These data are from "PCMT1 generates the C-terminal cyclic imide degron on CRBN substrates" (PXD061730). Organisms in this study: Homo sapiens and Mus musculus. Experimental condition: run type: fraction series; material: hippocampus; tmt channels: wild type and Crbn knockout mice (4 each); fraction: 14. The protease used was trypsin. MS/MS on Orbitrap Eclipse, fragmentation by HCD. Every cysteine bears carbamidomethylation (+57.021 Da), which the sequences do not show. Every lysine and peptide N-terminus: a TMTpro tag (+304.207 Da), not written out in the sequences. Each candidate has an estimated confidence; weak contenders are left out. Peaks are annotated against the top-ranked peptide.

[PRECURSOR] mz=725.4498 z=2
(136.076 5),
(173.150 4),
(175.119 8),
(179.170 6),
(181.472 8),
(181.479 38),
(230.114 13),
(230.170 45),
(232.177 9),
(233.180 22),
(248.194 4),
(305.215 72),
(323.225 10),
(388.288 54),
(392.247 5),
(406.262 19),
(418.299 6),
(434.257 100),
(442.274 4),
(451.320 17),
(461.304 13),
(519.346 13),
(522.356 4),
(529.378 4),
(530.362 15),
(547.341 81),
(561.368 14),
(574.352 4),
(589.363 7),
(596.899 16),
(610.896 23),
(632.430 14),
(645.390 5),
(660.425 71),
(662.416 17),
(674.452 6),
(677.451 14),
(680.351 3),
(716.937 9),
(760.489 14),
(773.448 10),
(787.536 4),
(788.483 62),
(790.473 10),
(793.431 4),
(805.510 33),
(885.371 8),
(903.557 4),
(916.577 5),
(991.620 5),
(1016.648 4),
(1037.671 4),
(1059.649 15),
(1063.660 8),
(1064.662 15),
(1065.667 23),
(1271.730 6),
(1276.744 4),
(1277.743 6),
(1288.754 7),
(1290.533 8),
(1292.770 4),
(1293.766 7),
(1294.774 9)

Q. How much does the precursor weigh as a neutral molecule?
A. 1448.885 Da, from (m/z − 1.00728) × 2.

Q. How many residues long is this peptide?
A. The peptide is 7 residues long.

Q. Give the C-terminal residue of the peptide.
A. N, asparagine.

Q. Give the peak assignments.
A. y2+ +PN (230.114), y3+ +K (662.416), y4+ +Q (790.473), y5+ +L (903.557), y6+ +L (1016.648), b1+ +E (434.257), b2+ +L (547.341), b3+ +L (660.425), b4+ +Q (788.483), b5++ +K (610.896), y3-NH3+ (645.390), y4-NH3+ (773.448), a1+ (406.262), a2+ (519.346), a3+ (632.430), a4+ (760.489), precursor-NH3++ (716.937), int. KP (530.362), int. QK (561.368), int. LQK (674.452), int. LLQK (787.536), cleaved tag (305.215)

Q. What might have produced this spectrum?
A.
1. ELLQKPN	95%